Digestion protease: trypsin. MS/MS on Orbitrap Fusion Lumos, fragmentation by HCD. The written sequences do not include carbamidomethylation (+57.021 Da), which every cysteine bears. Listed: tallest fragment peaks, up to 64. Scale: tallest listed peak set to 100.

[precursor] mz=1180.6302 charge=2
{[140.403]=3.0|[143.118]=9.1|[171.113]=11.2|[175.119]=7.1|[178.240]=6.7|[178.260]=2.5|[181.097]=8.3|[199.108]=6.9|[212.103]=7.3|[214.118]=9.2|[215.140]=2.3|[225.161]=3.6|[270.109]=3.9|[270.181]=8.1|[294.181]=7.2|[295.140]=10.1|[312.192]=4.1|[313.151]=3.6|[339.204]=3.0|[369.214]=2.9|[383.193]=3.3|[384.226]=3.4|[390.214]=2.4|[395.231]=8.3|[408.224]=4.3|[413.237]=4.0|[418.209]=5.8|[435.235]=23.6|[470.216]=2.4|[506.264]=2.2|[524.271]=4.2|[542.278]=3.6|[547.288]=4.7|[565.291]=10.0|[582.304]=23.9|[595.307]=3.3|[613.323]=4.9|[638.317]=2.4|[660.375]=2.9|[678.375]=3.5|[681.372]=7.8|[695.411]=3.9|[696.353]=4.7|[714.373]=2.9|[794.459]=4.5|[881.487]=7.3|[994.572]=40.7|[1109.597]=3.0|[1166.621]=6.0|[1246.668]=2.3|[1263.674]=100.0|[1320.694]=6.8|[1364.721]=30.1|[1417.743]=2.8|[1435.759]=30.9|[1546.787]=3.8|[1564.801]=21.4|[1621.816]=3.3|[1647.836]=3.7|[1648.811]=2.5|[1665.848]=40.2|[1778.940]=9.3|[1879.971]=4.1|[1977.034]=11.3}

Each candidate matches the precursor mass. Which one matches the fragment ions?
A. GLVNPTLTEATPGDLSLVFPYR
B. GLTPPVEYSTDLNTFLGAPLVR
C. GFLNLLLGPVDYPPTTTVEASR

Chosen: A (GLVNPTLTEATPGDLSLVFPYR).

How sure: 0.99
Peak assignments: y1+ at 175.119, y3+ at 435.235, y4+ at 582.304, y5+ at 681.372, y6+ at 794.459, y7+ at 881.487, y8+ at 994.572, y9+ at 1109.597, y10+ at 1166.621, y11+ at 1263.674, y12+ at 1364.721, y13+ at 1435.759, y14+ at 1564.801, y15+ at 1665.848, y17+ at 1879.971, y18+ at 1977.034, b2+ at 171.113, b3+ at 270.181, b4+ at 384.226, b7+ at 695.411, b18+ at 1778.940, y3-NH3+ at 418.209, y13-H2O+ at 1417.743, y14-H2O+ at 1546.787, y15-H2O+ at 1647.836, y15-NH3+ at 1648.811, a2+ at 143.118, PT-H2O internal at 181.097, PT internal at 199.108, NP internal at 212.103, VN internal at 214.118, TL internal at 215.140, PGD internal at 270.109, PTL-H2O internal at 294.181, NPT-H2O internal at 295.140, PTL internal at 312.192, NPT internal at 313.151, PGDL internal at 383.193, PTLT internal at 413.237, PTLTE internal at 542.278, PTLTEA internal at 613.323